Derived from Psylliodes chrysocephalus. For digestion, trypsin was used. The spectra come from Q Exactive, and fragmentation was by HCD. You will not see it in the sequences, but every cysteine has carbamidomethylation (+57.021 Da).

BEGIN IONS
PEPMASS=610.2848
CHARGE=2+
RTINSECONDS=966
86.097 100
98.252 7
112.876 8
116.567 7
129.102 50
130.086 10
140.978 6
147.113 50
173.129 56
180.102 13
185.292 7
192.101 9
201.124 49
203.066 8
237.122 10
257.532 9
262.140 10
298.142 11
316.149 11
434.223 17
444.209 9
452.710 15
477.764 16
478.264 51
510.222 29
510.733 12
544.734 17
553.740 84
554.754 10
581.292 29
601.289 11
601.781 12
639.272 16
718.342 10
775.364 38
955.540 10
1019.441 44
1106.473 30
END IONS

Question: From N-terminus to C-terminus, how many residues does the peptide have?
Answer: It contains 11 residues.

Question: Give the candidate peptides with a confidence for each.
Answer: LSDEGHFATDK - confident

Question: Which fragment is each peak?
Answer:
Imm-L/I	86.097
y1-H2O	129.102
y1-NH3	130.086
y1	147.113
a2	173.129
b2	201.124
int SD	203.066
y2	262.140
b3-H2O	298.142
b3	316.149
y4	434.223
y8^2	452.710
y9^2	510.222
y10-H2O^2	544.734
y10^2	553.740
y5	581.292
b6	639.272
y6	718.342
y7	775.364
y9	1019.441
y10	1106.473

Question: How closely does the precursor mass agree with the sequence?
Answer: The expected m/z is 610.2831, making the error +2.8 ppm.